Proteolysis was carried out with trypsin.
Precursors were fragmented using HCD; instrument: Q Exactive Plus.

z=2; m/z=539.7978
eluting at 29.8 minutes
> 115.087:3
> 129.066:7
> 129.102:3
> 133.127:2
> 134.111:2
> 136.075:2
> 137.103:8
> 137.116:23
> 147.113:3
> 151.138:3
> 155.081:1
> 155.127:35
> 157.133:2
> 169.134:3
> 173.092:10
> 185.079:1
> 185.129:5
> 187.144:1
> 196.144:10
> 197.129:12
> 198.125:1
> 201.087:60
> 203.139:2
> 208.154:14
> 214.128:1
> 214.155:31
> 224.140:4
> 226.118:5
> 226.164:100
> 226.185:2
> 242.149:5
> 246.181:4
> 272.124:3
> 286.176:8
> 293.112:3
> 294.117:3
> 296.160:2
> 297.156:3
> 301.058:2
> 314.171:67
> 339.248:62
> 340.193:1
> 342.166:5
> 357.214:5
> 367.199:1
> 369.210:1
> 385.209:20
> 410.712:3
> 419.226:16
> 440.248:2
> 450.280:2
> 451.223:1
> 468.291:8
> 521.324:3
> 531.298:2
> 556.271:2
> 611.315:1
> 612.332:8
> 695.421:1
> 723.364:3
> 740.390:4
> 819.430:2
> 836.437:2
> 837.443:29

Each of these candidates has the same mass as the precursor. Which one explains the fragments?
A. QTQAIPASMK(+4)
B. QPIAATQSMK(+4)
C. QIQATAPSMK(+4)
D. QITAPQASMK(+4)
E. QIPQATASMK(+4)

Answer: E (QIPQATASMK(+4)). The counts of b and y ions that match are 3 for A, 4 for B, 5 for C, 6 for D and 8 for E.

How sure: 99%
Annotated peaks: {"y1": 151.138, "y3": 369.210, "y4": 440.248, "y6": 612.332, "y7": 740.390, "y8": 837.443, "y8^2": 419.226, "b2": 242.149, "y1-H2O": 133.127, "y1-NH3": 134.111, "y7-NH3": 723.364, "y8-H2O": 819.430, "y8-NH3^2": 410.712, "b2-H2O": 224.140, "a2": 214.155}